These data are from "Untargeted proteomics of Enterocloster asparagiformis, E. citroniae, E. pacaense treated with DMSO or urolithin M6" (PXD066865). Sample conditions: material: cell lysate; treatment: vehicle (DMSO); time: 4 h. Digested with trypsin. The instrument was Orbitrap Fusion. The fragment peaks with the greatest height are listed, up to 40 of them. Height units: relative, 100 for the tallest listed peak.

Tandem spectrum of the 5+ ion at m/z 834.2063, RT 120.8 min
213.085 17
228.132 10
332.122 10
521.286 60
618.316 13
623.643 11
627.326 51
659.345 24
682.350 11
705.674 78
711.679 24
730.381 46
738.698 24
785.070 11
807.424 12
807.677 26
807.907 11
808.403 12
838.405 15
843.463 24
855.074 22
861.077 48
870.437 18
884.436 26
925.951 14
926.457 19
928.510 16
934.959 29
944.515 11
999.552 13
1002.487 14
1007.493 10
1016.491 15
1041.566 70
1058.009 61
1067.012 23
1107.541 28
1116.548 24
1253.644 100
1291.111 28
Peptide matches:
1. [+43.0058]-NGYTHVITDRLNEM[+15.9949]GLTYTVFSDVQPDPTLANAQAGAK (prob. 25%)
Measured neutral mass: 4165.995 Da
Fragment matches: 521.286 = y11++ | 618.316 = y13-H2O++ | 627.326 = y13++ | 659.345 = y7 | 682.350 = y14-H2O++ | 730.381 = y8 | 843.463 = y9 | 944.515 = y10 | 1041.566 = y11 | 1253.644 = y13